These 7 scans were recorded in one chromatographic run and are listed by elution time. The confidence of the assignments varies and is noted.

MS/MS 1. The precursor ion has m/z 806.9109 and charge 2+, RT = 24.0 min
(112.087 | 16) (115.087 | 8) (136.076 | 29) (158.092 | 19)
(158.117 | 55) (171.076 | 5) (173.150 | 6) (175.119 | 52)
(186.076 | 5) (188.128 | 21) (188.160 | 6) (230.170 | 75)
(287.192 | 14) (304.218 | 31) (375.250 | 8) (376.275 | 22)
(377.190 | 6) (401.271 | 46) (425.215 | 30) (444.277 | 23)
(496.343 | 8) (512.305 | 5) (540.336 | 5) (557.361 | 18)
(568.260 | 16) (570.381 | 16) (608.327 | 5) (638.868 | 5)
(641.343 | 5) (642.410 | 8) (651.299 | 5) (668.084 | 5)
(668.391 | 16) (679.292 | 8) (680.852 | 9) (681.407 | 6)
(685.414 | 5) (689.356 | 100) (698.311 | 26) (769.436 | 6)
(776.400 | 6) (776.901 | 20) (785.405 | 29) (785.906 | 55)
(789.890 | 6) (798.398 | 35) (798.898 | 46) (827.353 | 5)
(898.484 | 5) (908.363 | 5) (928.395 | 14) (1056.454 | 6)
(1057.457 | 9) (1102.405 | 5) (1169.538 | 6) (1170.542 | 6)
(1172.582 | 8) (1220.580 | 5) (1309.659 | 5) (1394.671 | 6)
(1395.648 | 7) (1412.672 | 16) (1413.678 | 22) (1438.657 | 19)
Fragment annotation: 175.119 [y1] | 425.215 [y3] | 698.311 [y6] | 827.353 [y7] | 928.395 [y8] | 1056.454 [y9] | 1169.538 [y10] | 287.192 [b1] | 444.277 [b2] | 557.361 [b3] | 685.414 [b4] | 158.092 [y1-NH3] | 540.336 [b3-NH3] | 668.391 [b4-NH3] | 769.436 [b5-NH3] | 898.484 [b6-NH3] | 798.398 [prec-NH3++] | 112.087 [immonium R-NH3] | 136.076 [immonium Y] | 230.170 [whole tag] | 798.898 [prec-NH3++ isotope] | 1170.542 [y10 isotope]
Candidates:
#1 [+229.1629]-GR[+0.9840]LQTESGEYSR (0.90)
Mods: a TMT 6/10/11-plex tag on the N-terminus and citrullination on R2
Calculated mass: 1611.8056 Da
Error: +1.0 ppm
Order taken from the database: S7-E9, Y10-S11

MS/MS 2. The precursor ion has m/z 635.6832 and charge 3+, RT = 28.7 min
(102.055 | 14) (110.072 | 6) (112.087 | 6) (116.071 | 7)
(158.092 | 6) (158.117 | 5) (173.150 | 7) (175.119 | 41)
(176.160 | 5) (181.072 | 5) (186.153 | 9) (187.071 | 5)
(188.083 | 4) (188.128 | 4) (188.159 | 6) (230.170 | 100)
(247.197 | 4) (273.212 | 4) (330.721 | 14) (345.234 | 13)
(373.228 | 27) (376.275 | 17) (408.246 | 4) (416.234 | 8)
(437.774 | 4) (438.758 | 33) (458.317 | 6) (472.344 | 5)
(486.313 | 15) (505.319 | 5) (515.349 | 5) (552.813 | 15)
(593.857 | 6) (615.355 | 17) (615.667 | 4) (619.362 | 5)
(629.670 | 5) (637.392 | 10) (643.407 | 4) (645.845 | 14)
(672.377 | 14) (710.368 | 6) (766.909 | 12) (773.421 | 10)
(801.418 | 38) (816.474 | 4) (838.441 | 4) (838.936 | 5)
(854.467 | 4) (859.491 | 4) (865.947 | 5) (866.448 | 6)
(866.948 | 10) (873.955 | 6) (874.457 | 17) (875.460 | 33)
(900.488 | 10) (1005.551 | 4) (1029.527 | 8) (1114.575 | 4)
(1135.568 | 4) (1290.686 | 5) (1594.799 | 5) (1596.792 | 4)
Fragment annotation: 175.119 [y1] | 330.721 [y3++] | 438.758 [y5++] | 1005.551 [y6] | 552.813 [y7++] | 1290.686 [y9] | 645.845 [y9++] | 710.368 [y10++] | 766.909 [y11++] | 373.228 [b1] | 486.313 [b2] | 615.355 [b3] | 672.377 [b4] | 801.418 [b5] | 900.488 [b6] | 1029.527 [b7] | 158.092 [y1-NH3] | 515.349 [y2-NH3] | 643.407 [y3-NH3] | 345.234 [a1] | 458.317 [a2] | 773.421 [a5] | 187.071 [int EG] | 102.055 [immonium E] | 112.087 [immonium R-NH3] | 230.170 [whole tag]
Candidates:
#1 [+229.1629]-E[+14.0157]LEGEVESEQK[+229.1629]R (0.90)
Mods: a TMT 6/10/11-plex tag on the N-terminus, methylation on E1 and a TMT 6/10/11-plex tag on K11
Calculated mass: 1904.0257 Da
Error: +1.1 ppm
Order taken from the database: S8-E9, Q10-K11

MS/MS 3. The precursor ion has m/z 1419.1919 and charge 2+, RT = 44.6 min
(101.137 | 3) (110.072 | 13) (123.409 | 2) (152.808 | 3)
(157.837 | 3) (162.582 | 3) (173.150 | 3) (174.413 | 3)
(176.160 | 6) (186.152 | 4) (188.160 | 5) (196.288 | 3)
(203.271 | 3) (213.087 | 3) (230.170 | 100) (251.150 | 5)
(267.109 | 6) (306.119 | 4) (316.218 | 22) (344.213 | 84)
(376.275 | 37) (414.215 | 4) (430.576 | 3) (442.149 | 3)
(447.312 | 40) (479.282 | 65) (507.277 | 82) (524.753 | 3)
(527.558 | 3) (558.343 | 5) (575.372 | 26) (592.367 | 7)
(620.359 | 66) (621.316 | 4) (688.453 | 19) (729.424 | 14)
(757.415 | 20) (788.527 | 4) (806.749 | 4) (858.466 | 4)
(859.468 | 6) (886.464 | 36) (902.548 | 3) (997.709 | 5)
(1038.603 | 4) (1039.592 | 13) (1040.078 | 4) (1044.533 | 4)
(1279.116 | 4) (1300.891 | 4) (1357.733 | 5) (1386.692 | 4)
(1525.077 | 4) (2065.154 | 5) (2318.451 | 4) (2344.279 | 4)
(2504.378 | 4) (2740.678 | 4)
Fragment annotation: 376.275 [y1] | 447.312 [y2] | 575.372 [y3] | 688.453 [y4] | 902.548 [y6] | 344.213 [b1] | 507.277 [b2] | 620.359 [b3] | 757.415 [b4] | 886.464 [b5] | 558.343 [y3-NH3] | 316.218 [a1] | 479.282 [a2] | 592.367 [a3] | 729.424 [a4] | 858.466 [a5] | 1386.692 [prec-CH4SO++] | 213.087 [int PD] | 251.150 [int LH] | 267.109 [int HE] | 414.215 [int YLH] | 110.072 [immonium H] | 230.170 [whole tag] | 859.468 [a5 isotope]
Candidates:
#1 [+229.1629]-NYLHEWTC[+57.0215]M[+15.9949]PDQNDVIQAK[+229.1629] picked at isotope +1 (0.45)
#2 [+229.1629]-NYLHEWTC[+57.0215]M[+15.9949]PDQN[+0.9840]DVIQAK[+229.1629] (0.30)
#3 [+229.1629]-NYLHEWTC[+57.0215]M[+15.9949]PDQ[+0.9840]NDVIQAK[+229.1629] (0.15)

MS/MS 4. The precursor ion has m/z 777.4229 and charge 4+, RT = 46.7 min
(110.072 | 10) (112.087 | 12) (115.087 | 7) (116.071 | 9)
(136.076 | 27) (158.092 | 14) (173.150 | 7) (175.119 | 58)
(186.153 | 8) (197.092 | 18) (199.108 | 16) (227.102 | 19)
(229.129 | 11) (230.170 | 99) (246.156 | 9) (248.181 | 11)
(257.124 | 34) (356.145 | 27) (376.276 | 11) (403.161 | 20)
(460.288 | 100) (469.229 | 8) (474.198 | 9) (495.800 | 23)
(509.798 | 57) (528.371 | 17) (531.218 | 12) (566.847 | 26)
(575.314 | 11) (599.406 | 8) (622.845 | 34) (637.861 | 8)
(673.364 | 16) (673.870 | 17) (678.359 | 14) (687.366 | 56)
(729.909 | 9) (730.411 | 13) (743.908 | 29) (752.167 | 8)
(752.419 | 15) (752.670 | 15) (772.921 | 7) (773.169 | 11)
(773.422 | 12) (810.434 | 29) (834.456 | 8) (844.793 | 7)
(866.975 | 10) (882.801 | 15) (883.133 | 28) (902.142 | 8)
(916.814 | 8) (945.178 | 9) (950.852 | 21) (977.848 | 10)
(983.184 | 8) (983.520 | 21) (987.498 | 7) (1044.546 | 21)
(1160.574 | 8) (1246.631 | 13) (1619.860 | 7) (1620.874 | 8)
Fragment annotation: 175.119 [y1] | 246.156 [y2] | 460.288 [y4] | 575.314 [y5] | 566.847 [y8++] | 1619.860 [y12] | 810.434 [y12++] | 866.975 [y13++] | 1044.546 [y16++] | 509.798 [b6++] | 622.845 [b8++] | 687.366 [b9++] | 743.908 [b10++] | 987.498 [b14++] | 882.801 [b18+++] | 977.848 [b21+++] | 158.092 [y1-NH3] | 229.129 [y2-NH3] | 678.359 [b9-H2O++] | 772.921 [prec-NH3++++] | 199.108 [int PT] | 227.102 [int PE] | 356.145 [int PEE] | 469.229 [int PEEL] | 112.087 [immonium R-NH3] | 136.076 [immonium Y] | 230.170 [whole tag] | 773.169 [prec-NH3++++ isotope] | 773.422 [prec-NH3++++ 2nd isotope] | 883.133 [b18+++ isotope] | 1620.874 [y12 isotope]
Candidates:
#1 [+229.1629]-RYAGLK[+100.0160]PEELPTC[+57.0215]ESLK[+229.1629]DTIAR picked at isotope +1 (0.40)

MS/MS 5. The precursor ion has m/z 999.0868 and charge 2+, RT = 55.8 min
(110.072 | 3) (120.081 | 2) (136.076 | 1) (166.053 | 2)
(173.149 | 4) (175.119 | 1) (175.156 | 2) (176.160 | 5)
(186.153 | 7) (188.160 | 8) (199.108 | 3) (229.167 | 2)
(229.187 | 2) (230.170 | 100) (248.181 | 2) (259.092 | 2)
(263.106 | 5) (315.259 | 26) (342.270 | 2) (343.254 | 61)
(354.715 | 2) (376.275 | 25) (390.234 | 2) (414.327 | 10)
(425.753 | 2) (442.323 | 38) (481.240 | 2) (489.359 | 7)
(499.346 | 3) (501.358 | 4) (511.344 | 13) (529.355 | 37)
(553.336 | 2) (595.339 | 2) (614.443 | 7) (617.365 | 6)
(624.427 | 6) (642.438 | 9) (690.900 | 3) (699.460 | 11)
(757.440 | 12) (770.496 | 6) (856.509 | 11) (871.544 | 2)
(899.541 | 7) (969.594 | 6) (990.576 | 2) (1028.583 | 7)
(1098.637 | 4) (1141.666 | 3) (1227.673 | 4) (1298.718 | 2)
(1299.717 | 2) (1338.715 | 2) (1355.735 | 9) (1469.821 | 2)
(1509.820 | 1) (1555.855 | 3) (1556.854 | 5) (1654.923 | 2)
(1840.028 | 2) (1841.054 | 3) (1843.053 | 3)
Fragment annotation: 376.275 [y1] | 489.359 [y2] | 757.440 [y5] | 856.509 [y6] | 969.594 [y7] | 1098.637 [y8] | 1227.673 [y9] | 1298.718 [y10] | 1355.735 [y11] | 1555.855 [y13] | 1654.923 [y14] | 343.254 [b1] | 442.323 [b2] | 529.355 [b3] | 642.438 [b4] | 699.460 [b5] | 770.496 [b6] | 899.541 [b7] | 1028.583 [b8] | 1141.666 [b9] | 1338.715 [y11-NH3] | 511.344 [b3-H2O] | 624.427 [b4-H2O] | 315.259 [a1] | 414.327 [a2] | 501.358 [a3] | 614.443 [a4] | 871.544 [a7] | 990.576 [prec-NH3++] | 259.092 [int EE] | 230.170 [whole tag] | 1299.717 [y10 isotope] | 1556.854 [y13 isotope]
Candidates:
#1 [+229.1629]-LVSIGAEEIVD[-18.0106]GNLK[+229.1629] (0.85)
Mods: a TMT 6/10/11-plex tag on the N-terminus, dehydration on D11 and a TMT 6/10/11-plex tag on K15
Calculated mass: 1996.1610 Da
Error: -1.0 ppm
Order taken from the database: D11-N13

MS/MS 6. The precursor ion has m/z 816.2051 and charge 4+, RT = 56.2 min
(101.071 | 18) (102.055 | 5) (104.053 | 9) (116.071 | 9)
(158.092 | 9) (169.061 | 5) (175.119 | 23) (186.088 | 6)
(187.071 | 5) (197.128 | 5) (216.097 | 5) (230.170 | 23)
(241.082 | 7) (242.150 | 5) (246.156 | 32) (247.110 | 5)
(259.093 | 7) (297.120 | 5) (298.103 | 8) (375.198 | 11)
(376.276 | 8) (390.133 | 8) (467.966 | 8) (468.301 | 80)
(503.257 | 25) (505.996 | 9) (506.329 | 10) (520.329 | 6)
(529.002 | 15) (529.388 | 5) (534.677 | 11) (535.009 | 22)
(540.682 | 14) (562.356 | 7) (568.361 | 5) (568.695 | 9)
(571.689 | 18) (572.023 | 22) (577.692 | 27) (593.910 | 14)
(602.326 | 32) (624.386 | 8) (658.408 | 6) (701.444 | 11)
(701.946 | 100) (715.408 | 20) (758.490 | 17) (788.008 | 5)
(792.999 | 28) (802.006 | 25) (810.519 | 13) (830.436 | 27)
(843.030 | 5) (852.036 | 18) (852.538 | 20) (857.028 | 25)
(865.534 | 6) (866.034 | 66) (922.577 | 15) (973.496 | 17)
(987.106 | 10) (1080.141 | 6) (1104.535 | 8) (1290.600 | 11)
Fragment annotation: 175.119 [y1] | 246.156 [y2] | 375.198 [y3] | 503.257 [y4] | 602.326 [y5] | 715.408 [y6] | 830.436 [y7] | 973.496 [y8] | 1104.535 [y9] | 1290.600 [y11] | 529.388 [b3++] | 593.910 [b4++] | 701.946 [b6++] | 468.301 [b6+++] | 758.490 [b7++] | 505.996 [b7+++] | 802.006 [b8++] | 535.009 [b8+++] | 866.034 [b9++] | 577.692 [b9+++] | 922.577 [b10++] | 158.092 [y1-NH3] | 792.999 [b8-H2O++] | 857.028 [b9-H2O++] | 169.061 [int GE-H2O] | 186.088 [int QG] | 187.071 [int GE] | 216.097 [int SQ] | 241.082 [int E[+14.0157]D-H2O] | 242.150 [int QI] | 259.093 [int E[+14.0157]D] | 390.133 [int ME[+14.0157]D] | 701.444 [int K[+229.1629]LET] | 101.071 [immonium Q] | 102.055 [immonium E] | 104.053 [immonium M] | 230.170 [whole tag] | 506.329 [b7+++ isotope]
Candidates:
#1 [+229.1629]-K[+229.1629]K[+229.1629]LETDISQIQGEME[+14.0157]DIVQEAR (0.90)
Mods: a TMT 6/10/11-plex tag on the N-terminus, a TMT 6/10/11-plex tag on K1, a TMT 6/10/11-plex tag on K2 and methylation on E15
Calculated mass: 3260.7895 Da
Error: +0.6 ppm
Order taken from the database: K1-L3, T5-D6, G12-E13

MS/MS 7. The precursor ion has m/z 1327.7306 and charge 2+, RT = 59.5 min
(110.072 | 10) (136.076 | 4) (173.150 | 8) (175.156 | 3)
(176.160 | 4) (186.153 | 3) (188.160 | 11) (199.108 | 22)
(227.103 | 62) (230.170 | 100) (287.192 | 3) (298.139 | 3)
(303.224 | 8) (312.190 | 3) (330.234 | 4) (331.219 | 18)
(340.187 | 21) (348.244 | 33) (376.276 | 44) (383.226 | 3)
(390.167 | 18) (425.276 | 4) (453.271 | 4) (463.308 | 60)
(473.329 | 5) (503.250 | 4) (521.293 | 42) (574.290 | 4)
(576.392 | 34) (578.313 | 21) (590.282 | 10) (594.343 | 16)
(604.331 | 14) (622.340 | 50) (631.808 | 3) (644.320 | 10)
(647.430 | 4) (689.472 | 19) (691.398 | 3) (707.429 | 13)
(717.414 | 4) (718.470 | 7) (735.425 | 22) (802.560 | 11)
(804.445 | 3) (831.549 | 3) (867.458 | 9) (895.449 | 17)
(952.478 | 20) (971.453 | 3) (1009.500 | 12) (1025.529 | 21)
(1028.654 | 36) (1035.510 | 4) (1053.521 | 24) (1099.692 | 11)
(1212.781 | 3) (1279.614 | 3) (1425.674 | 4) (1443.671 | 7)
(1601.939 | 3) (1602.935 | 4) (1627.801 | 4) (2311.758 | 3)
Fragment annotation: 376.276 [y1] | 463.308 [y2] | 576.392 [y3] | 689.472 [y4] | 802.560 [y5] | 1028.654 [y7] | 1099.692 [y8] | 1212.781 [y9] | 1601.939 [y12] | 331.219 [b1] | 521.293 [b2] | 622.340 [b3] | 735.425 [b4] | 895.449 [b5] | 952.478 [b6] | 1053.521 [b7] | 1279.614 [b9] | 604.331 [b3-H2O] | 717.414 [b4-H2O] | 1035.510 [b7-H2O] | 303.224 [a1] | 594.343 [a3] | 707.429 [a4] | 867.458 [a5] | 1025.529 [a7] | 199.108 [int TP] | 227.103 [int PE] | 298.139 [int APE] | 340.187 [int PEI] | 390.167 [int PEY] | 453.271 [int PEII] | 503.250 [int PEYL] | 574.290 [int PEYLA] | 136.076 [immonium Y] | 230.170 [whole tag] | 1602.935 [y12 isotope]
Candidates:
#1 [+229.1629]-TW[+3.9949]TLC[+57.0215]GTPEYLAPEIILSK[+229.1629] (0.90)
Mods: a TMT 6/10/11-plex tag on the N-terminus, oxidation to kynurenine on W2, carbamidomethylation on C5 and a TMT 6/10/11-plex tag on K19
Calculated mass: 2653.4443 Da
Error: +0.9 ppm
Order taken from the database: P8-E9, P13-E14

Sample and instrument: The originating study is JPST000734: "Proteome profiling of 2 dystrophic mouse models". The sample material stems from Mus musculus. Sample conditions: strain: C57BL/6 background; material: tibialis anterior muscle; health: mixed: healthy and Duchenne muscular dystrophy models; multiplexed genotypes: wild type, mdx, mdx52 (3 mice each); fraction: IEF fraction 52. Peptides were produced with trypsin as the protease. Instrument: Q Exactive (fragmentation by HCD).